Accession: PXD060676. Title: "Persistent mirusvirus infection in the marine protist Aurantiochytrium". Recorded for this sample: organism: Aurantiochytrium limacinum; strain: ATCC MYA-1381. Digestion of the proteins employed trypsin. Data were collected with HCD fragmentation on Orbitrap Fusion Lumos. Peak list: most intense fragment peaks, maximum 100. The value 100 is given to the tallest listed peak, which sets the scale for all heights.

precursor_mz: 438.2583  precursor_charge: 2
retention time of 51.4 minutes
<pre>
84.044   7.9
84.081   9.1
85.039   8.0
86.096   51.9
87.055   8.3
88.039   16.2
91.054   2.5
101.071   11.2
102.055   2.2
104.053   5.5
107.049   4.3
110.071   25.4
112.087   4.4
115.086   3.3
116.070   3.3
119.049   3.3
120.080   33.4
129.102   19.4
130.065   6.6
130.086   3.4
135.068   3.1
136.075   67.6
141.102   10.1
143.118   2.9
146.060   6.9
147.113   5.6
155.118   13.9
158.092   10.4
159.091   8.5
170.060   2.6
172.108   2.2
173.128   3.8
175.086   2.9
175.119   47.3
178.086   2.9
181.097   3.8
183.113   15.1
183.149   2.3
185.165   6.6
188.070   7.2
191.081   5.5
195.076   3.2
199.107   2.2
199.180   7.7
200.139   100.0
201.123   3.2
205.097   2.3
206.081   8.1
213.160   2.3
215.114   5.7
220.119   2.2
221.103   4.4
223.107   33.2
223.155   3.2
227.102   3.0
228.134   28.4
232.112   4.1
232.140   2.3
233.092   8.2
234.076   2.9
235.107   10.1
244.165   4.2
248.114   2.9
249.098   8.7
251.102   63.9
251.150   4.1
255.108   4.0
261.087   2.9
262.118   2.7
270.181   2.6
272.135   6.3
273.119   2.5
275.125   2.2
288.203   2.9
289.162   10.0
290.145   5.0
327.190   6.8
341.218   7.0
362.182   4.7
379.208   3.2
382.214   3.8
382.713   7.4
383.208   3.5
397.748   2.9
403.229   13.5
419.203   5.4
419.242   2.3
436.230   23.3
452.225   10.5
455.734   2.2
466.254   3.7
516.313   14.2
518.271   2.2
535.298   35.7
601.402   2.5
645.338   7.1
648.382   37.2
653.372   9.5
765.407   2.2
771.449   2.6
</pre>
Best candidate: NIIVGFGR (99%)
Calculated monoisotopic mass: 874.5025 Da
Intensity explained: 40%
Precursor neutral mass: 874.502 Da
Order not fixed by the main ion series: N1-I2
Fragment ions: 86.10 = imm. L/I, 87.06 = a1, 112.09 = imm. R-17, 120.08 = imm. F, 158.09 = y1-17, 175.12 = y1, 200.14 = a2, 215.11 = y2-17, 228.13 = b2, 232.14 = y2, 262.12 = GFG internal, 270.18 = IVG internal, 341.22 = b3, 362.18 = y3-17, 379.21 = y3, 419.20 = y4-17, 436.23 = y4, 518.27 = y5-17, 535.30 = y5, 648.38 = y6